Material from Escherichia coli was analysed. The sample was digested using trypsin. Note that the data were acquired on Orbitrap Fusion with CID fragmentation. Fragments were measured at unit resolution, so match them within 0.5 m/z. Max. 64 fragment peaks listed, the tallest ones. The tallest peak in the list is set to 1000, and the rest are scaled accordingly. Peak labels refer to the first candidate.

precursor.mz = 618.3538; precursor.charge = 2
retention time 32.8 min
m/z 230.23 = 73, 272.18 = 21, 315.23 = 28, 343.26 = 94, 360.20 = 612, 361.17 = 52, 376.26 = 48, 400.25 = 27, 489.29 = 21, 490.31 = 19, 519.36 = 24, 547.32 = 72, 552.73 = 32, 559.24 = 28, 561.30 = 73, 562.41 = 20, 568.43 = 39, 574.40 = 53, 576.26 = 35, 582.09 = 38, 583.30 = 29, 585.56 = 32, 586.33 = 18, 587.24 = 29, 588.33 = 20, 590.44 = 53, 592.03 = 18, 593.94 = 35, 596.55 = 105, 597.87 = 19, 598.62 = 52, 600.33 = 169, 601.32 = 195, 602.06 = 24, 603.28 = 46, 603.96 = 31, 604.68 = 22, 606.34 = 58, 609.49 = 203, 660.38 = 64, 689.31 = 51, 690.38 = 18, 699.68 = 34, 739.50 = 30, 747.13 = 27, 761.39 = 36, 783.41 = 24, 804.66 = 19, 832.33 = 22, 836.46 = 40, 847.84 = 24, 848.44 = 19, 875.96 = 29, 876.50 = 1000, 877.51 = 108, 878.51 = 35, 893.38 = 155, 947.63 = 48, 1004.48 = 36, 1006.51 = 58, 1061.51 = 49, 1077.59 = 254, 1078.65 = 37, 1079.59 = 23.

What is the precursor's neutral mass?
Neutral mass = 2 × (m/z − 1.00728) = 1234.693 Da.

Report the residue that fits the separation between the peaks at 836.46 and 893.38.
Observed difference: 56.92. Matching residue: glycine (G). Residue mass: 57.02.

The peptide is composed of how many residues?
10 amino acid residues.

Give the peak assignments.
272.18 [y3-NH3], 315.23 [a1], 343.26 [b1], 360.20 [y4], 361.17 [y4 isotope], 400.25 [b2], 519.36 [a3], 547.32 [b3], 559.24 [y6-NH3], 576.26 [y6], 609.49 [precursor-H2O++], 660.38 [b4], 689.31 [y7], 690.38 [y7 isotope], 761.39 [b5], 836.46 [y8], 876.50 [b6], 877.51 [b6 isotope], 893.38 [y9], 947.63 [b7], 1004.48 [b8], 1061.51 [b9]

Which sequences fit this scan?
[TMT6plex]-LGFITDAGGR - 99%